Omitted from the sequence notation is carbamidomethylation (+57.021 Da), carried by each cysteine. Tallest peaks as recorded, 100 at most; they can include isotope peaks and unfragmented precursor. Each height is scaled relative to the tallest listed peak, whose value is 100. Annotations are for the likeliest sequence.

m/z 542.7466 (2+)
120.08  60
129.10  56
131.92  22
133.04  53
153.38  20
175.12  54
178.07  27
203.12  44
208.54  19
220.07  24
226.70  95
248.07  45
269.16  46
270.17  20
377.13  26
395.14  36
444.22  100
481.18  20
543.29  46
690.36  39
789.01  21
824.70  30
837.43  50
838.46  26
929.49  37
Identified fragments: {"175.12": "y1+", "444.22": "y4+", "690.36": "y6+", "837.43": "y7+", "248.07": "b2+", "395.14": "b3+", "377.13": "b3-H2O+", "133.04": "a1+", "220.07": "a2+", "120.08": "immonium F"}
Putative peptide: CSFFVPGDR - 99%
Modifications: only the fixed ones; Theoretical neutral mass: 1083.4808 Da; Backbone bonds with an ion: 4 of 8; Cleavage: one end was not made by the enzyme; Order not shown by the fragments: C1-S2, F4-V5, P6-D8

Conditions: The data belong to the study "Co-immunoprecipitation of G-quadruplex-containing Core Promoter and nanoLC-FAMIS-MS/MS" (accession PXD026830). The sample under study is from Homo sapiens. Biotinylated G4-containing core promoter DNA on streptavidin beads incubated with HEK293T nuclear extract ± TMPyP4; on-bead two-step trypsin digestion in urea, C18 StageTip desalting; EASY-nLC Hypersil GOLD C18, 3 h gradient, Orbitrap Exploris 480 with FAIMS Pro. Experimental condition: strain: HEK293T; material: nuclear extract; extract: pull-down with biotinylated G4-containing core promoter DNA; treatment: vehicle (DMSO). Proteins were proteolysed with trypsin. Measured on Orbitrap Exploris 480 (HCD).